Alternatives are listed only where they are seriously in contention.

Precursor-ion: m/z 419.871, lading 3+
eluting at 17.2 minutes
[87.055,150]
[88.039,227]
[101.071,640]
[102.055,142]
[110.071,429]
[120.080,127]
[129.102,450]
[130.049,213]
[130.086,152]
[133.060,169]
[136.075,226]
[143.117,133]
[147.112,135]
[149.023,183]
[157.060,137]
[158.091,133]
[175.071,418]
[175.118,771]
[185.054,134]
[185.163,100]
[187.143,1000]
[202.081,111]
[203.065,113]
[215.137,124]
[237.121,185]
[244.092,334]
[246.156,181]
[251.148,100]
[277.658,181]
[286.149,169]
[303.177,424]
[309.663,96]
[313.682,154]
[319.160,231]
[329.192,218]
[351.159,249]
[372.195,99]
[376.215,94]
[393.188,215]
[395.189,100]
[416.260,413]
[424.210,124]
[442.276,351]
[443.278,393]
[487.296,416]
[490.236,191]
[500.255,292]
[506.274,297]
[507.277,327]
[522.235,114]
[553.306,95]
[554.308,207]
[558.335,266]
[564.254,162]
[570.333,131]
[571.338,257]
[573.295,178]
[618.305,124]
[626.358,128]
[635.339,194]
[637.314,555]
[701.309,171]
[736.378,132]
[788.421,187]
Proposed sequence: TLDQVHQNM[Oxidation]R
Probability: 0.90
Chemical formula: C50H84N18O18S
Monoisotopic mass: 1256.5932 Da
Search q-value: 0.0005
From protein: RGS (MEDL_56606, A0A8S3UP91)
Location: 411-420
Protein's organism: Mytilus edulis
Explained peaks:
[87.055,150] "imm. N"
[88.039,227] "imm. D"
[101.071,640] "imm. Q"
[102.055,142] "n/a"
[110.071,429] "imm. H"
[120.080,127] "n/a"
[129.102,450] "n/a"
[130.049,213] "n/a"
[130.086,152] "n/a"
[133.060,169] "n/a"
[136.075,226] "n/a"
[143.117,133] "n/a"
[147.112,135] "n/a"
[149.023,183] "n/a"
[157.060,137] "n/a"
[158.091,133] "y1-NH3"
[175.071,418] "n/a"
[175.118,771] "y1"
[185.054,134] "n/a"
[185.163,100] "n/a"
[187.143,1000] "a2"
[202.081,111] "n/a"
[203.065,113] "n/a"
[215.137,124] "b2"
[237.121,185] "n/a"
[244.092,334] "n/a"
[246.156,181] "n/a"
[251.148,100] "n/a"
[277.658,181] "n/a"
[286.149,169] "n/a"
[303.177,424] "n/a"
[309.663,96] "n/a"
[313.682,154] "n/a"
[319.160,231] "y5-CH4SO++"
[329.192,218] "n/a"
[351.159,249] "y5++"
[372.195,99] "y3-CH4SO"
[376.215,94] "n/a"
[393.188,215] "n/a"
[395.189,100] "n/a"
[416.260,413] "n/a"
[424.210,124] "n/a"
[442.276,351] "n/a"
[443.278,393] "n/a"
[487.296,416] "n/a"
[490.236,191] "y8-CH4SO++"
[500.255,292] "y4-CH4SO"
[506.274,297] "n/a"
[507.277,327] "n/a"
[522.235,114] "y8++"
[553.306,95] "n/a"
[554.308,207] "n/a"
[558.335,266] "n/a"
[564.254,162] "y4"
[570.333,131] "n/a"
[571.338,257] "n/a"
[573.295,178] "n/a"
[618.305,124] "n/a"
[626.358,128] "n/a"
[635.339,194] "n/a"
[637.314,555] "y5-CH4SO"
[701.309,171] "y5"
[736.378,132] "y6-CH4SO"
[788.421,187] "n/a"

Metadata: The origin of the sample is Mytilus edulis. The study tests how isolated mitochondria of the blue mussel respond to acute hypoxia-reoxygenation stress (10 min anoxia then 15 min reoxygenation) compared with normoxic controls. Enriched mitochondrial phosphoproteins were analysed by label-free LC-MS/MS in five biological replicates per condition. Recorded for this sample: material: digestive gland mitochondria; extract: phosphoprotein enrichment; treatment: hypoxia-reoxygenation (10 min anoxia, 15 min reoxygenation). Digestion protease: trypsin. Measured on Q Exactive.